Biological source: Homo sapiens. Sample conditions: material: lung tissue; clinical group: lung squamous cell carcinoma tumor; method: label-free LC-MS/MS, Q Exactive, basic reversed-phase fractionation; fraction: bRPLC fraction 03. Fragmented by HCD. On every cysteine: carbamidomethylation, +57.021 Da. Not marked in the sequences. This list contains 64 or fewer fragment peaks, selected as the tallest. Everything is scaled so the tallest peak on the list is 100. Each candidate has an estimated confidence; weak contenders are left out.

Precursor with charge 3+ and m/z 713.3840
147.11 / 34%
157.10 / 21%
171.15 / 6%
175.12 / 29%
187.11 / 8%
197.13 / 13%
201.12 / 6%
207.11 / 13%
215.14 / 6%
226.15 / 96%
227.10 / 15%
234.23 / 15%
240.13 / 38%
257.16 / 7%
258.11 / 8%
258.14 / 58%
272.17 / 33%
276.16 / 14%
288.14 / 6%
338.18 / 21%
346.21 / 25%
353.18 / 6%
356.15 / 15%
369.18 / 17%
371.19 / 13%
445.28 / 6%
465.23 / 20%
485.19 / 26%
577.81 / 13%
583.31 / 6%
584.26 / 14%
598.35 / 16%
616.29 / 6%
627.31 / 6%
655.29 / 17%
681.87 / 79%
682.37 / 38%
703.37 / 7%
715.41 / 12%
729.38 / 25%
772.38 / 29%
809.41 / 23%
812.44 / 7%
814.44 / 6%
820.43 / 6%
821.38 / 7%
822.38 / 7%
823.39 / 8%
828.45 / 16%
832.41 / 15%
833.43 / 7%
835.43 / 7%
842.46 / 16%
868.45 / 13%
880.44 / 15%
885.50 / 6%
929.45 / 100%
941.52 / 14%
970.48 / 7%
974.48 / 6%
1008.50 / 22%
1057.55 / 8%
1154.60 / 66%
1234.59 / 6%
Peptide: [Carbamyl]-LTEKEQIVPKPEEEVAQK
Estimated probability: 99%
Modified residues: carbamylation on the N-terminus; Precursor mass error: +1.6 ppm; Matched intensity: 47%; Bond coverage: 12 of 17; Source protein: Large ribosomal subunit protein uL22 (RPL17, P18621); Location: 150-167; Measured neutral mass: 2137.130 Da; Order not fixed by the main ion series: E3-K4, E5-Q6, I7-V8, A16-Q17
Labelled peaks: 147.11 y(1) | 157.10 b(1) | 240.13 b(2)-H2O | 257.16 y(2)-H2O | 258.14 b(2) | 346.21 y(3) | 353.18 EQI-H2O internal | 356.15 PEE internal | 369.18 b(3)-H2O | 371.19 EQI internal | 445.28 y(4) | 465.23 y(8)++ | 485.19 PEEE internal | 577.81 y(10)++ | 584.26 PEEEV internal | 655.29 PEEEVA internal | 703.37 y(6) | 772.38 b(6) | 812.44 y(14)++ | 832.41 y(7) | 868.45 b(7)-NH3 | 929.45 y(8) | 1057.55 y(9) | 1154.60 y(10)